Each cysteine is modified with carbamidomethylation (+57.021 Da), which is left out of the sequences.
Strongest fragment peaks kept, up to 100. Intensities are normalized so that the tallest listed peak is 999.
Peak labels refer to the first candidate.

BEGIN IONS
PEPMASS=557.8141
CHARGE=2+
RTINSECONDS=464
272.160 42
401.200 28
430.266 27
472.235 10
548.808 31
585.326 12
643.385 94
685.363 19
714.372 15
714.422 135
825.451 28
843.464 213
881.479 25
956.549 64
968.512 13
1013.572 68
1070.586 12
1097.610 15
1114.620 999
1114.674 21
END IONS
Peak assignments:
m/z 430.266: y4
m/z 643.385: y6 +GR
m/z 714.422: y7 +A
m/z 843.464: y8 +E
m/z 956.549: y9 +I
m/z 1013.572: y10 +G
m/z 272.160: b3 +TGI
m/z 401.200: b4 +E
m/z 472.235: b5 +A
m/z 685.363: b7 +GR
m/z 881.479: b9 +PV
m/z 968.512: b10 +S
m/z 825.451: y8-H2O
m/z 548.808: p-H2O²⁺
m/z 1114.620: p
Rank 1: TGIEAGRPVSK (prob. 99%)
Mods: none; Chemical formula: C47H83N15O16; Calculated mass: 1113.6142 Da; Matched intensity: 96%; Backbone bonds with an ion: 8 of 10; Protein: Biotin/lipoyl attachment domain-containing protein (Amuc_0947, B2UQP4); Location: 298-308; Taxon: Akkermansia muciniphila; Residues the ladder does not order: G6-R7, P8-V9

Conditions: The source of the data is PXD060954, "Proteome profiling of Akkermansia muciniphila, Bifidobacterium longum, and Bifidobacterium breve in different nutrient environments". Organism of origin: Akkermansia muciniphila ATCC BAA-835. Conditions of this sample: strain: ATCC BAA-835; treatment: monoculture; medium: BHI base medium; material: cell pellet; time: 24 h. The protease used was trypsin. Instrument | timsTOF Pro.